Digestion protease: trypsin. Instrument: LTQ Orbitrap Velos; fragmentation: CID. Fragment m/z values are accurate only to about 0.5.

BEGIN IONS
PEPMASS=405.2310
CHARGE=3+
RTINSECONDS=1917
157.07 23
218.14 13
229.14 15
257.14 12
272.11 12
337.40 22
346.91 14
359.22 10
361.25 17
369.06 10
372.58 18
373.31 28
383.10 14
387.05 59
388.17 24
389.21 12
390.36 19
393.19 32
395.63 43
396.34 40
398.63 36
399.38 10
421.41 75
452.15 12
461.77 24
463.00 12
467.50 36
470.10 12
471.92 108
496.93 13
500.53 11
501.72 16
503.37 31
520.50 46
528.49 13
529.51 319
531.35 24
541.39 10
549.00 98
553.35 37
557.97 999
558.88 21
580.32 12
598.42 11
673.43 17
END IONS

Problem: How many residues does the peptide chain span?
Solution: 12 residues in total.

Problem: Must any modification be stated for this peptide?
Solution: No, there is none to report.

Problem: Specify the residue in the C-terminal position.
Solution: Lysine (K).

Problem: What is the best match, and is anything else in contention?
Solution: VGDTPAGIDKLK (near certain)

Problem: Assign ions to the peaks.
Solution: [(557.97, "y11++"), (529.51, "y10++"), (471.92, "y9++"), (549.00, "y11-H2O++"), (421.41, "y8++"), (503.37, "y4+"), (157.07, "b2+"), (337.40, "y6++")]

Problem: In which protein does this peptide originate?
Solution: Flagellar hook protein FlgE (flgE, Q18CZ4), residues 225 to 236.

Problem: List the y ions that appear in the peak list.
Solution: y4, y6, y8, y9, y10 and y11.

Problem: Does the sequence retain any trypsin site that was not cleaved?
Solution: Yes; the enzyme missed 1, after K10.